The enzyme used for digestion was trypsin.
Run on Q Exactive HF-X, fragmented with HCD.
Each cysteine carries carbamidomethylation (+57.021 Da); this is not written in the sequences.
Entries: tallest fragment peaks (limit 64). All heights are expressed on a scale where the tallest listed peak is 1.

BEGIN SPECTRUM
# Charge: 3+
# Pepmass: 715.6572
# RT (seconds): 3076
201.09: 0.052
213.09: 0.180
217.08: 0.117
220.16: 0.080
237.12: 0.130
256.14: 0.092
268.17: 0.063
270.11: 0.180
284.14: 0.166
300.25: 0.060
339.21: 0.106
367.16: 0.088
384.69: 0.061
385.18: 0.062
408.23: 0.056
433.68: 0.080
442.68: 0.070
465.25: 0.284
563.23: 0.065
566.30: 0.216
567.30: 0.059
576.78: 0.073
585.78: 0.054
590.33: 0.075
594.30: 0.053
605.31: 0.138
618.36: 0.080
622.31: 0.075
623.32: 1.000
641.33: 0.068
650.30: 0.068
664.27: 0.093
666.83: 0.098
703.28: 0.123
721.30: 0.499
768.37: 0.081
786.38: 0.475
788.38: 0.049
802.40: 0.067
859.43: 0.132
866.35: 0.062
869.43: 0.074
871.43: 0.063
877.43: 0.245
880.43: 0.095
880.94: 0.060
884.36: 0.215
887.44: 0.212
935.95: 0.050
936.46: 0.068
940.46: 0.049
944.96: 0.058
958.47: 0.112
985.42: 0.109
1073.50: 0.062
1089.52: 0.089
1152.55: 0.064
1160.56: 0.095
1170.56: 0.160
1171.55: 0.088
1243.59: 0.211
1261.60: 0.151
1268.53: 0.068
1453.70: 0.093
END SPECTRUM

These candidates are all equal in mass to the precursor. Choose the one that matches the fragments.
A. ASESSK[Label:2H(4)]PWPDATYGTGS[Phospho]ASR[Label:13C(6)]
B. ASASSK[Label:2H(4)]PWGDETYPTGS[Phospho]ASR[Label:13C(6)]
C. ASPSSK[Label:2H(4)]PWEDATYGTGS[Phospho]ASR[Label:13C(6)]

A, i.e. ASESSK[Label:2H(4)]PWPDATYGTGS[Phospho]ASR[Label:13C(6)].

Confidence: 95%
Marked peaks:
y2 +SR[Label:13C(6)]	268.17
y3 +A	339.21
y5 +GS[Phospho]	563.23
y6 +T	664.27
y7 +G	721.30
y8 +Y	884.36
y8 2+	442.68
y9 +T	985.42
y12 +PDA	1268.53
b6	594.30
b8 +PW	877.43
b10 +PD	1089.52
b11 +A	1160.56
b12 +T	1261.60
y4-H3PO4	408.23
y5-H3PO4	465.25
y6-H3PO4	566.30
y7-H3PO4	623.32
y7-H2O	703.28
y8-H3PO4	786.38
y8-H2O	866.35
y8-H2O 2+	433.68
y9-H3PO4	887.44
y10-H3PO4	958.47
y11-H3PO4	1073.50
y12-H3PO4	1170.56
y12-H3PO4 2+	585.78
y14-H3PO4	1453.70
y17-H3PO4 2+	880.43
y18-H3PO4 2+	944.96
b3-H2O	270.11
b8-H2O	859.43
b12-H2O	1243.59
b12-H2O 2+	622.31
int PD	213.09
int SE	217.08
int SK[Label:2H(4)]	220.16
int PW-CO	256.14
int PW	284.14